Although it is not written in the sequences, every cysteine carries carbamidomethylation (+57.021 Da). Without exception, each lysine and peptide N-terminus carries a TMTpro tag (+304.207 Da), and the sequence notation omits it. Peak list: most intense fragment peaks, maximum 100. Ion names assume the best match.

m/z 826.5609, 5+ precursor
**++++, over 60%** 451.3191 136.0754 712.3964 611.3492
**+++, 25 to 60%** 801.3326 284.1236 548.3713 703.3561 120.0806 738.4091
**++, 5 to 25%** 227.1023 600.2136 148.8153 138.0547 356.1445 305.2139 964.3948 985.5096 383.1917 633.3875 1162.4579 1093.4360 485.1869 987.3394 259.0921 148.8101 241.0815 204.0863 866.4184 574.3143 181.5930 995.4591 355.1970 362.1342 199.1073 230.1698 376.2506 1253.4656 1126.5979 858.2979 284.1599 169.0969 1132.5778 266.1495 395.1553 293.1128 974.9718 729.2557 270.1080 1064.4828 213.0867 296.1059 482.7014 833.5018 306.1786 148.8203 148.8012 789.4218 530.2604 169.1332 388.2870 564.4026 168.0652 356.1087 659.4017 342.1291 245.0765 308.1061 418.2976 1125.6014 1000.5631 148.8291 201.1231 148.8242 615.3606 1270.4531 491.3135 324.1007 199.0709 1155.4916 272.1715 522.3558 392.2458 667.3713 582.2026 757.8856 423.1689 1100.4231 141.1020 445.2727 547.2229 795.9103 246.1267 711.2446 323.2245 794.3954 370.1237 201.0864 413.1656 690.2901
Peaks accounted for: y1 = 451.3191, y2 = 611.3492, y2^2 = 306.1786, y3 = 712.3964, y5 = 985.5096, y6 = 1132.5778, y10^2 = 757.8856, b1 = 376.2506, b4 = 801.3326, b5 = 964.3948, b6 = 1093.4360, b7 = 1253.4656, y15-H2O^2 = 1064.4828, b2-H3PO4 = 445.2727, b3-H3PO4 = 574.3143, b4-H3PO4 = 703.3561, b5-H3PO4 = 866.4184, b6-H3PO4 = 995.4591, b7-H3PO4 = 1155.4916, int PA-CO = 141.1020, int PA = 169.0969, int PE-CO = 199.1073, int PE = 227.1023, int EE-H2O = 241.0815, int ED = 245.0765, int EE = 259.0921, int PAD = 284.1236, int EY = 293.1128, int CY-CO = 296.1059, int FC = 308.1061, int CY = 324.1007, int PEE = 356.1445, int PADV = 383.1917, int EPAD = 413.1656, int CYV = 423.1689, int PEEE = 485.1869, int PADVF = 530.2604, int PEEED = 600.2136, int PADVFC = 690.2901, int PEEEDE = 729.2557, F immonium = 120.0806, Y immonium = 136.0754, intact tag = 305.2139
First choice: AS[Phospho]EEYECYVIPEEEDEEEPADVFCITCK (90%)
Elemental formula: C162[13C]14H265N34[15N]4O67PS3
Monoisotopic mass: 4127.7748 Da
Error: -1.6 ppm
Intensity explained: 62%
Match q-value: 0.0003
Neutral mass: 4127.768 Da
Order taken from the database: S2-E4, Y8-E18, P19-V22, C24-I25

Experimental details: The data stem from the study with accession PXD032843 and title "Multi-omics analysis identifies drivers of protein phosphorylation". Sample: Mus musculus. The sample: strain: Collaborative Cross strains (mixed in multiplex); material: heart; treatment: fasted 6 hours; extract: Fe-NTA phosphopeptide enrichment; multiplexed samples: male and female mice of 58 Collaborative Cross strains plus pooled reference. Protein digestion was performed with trypsin. Fragmentation = HCD.